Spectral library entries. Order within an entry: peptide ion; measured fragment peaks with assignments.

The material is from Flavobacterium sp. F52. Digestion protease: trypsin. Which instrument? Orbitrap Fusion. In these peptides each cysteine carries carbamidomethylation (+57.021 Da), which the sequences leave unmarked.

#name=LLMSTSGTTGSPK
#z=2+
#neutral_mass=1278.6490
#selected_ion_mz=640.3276
227.178 ... 10 [b2]
239.114 ... 6
244.169 ... 7 [y2]
391.177 ... 5
447.294 ... 8
489.267 ... 9 [y5]
490.247 ... 9
503.758 ... 8
518.241 ... 7 [y11-H2O(2+)]
527.245 ... 11 [y11(2+)]
533.777 ... 6
547.264 ... 9
555.772 ... 33
556.274 ... 35
575.285 ... 7 [y12-NH3(2+)]
583.794 ... 12 [y12(2+)]
590.319 ... 11 [y6]
605.308 ... 6
610.311 ... 6
631.326 ... 12 [precursor-H2O(2+)]
632.324 ... 55
647.332 ... 35 [y7]
693.343 ... 6
734.363 ... 61 [y8]
747.394 ... 21
783.392 ... 7
835.410 ... 46 [y9]
876.442 ... 18
886.426 ... 12
904.433 ... 16 [y10-H2O]
922.445 ... 100 [y10]
930.465 ... 6
963.469 ... 39
1006.508 ... 7
1035.472 ... 9 [y11-H2O]
1043.548 ... 11
1053.485 ... 82 [y11]
1110.539 ... 35
1144.596 ... 11
1166.568 ... 7 [y12]
Est. probability: 99%

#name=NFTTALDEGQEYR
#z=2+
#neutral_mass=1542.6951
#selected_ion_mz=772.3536
234.126 ... 9 [a2]
262.120 ... 26 [b2]
345.156 ... 13 [b3-H2O]
363.167 ... 16 [b3]
428.191 ... 9
429.145 ... 6
429.174 ... 7
446.199 ... 31 [b4-H2O]
464.209 ... 7 [b4]
499.227 ... 9
517.239 ... 40 [b5-H2O]
535.259 ... 9 [b5]
536.252 ... 10
595.289 ... 7 [y4]
613.307 ... 9
624.280 ... 6
624.292 ... 7
632.793 ... 18 [y11-H2O(2+)]
641.795 ... 15 [y11(2+)]
642.297 ... 16 [y11(2+) iso1]
648.337 ... 25 [b6]
652.304 ... 52 [y5]
698.310 ... 9
711.315 ... 7
711.820 ... 7
715.333 ... 6 [y12(2+)]
737.823 ... 6
742.338 ... 6
754.343 ... 19
754.838 ... 26
763.348 ... 59
781.347 ... 40 [y6]
892.398 ... 6 [b8]
896.372 ... 100 [y7]
1009.456 ... 75 [y8]
1080.492 ... 36 [y9]
1082.484 ... 6
1083.496 ... 6
1181.542 ... 24 [y10]
1282.592 ... 29 [y11]
Est. probability: 99%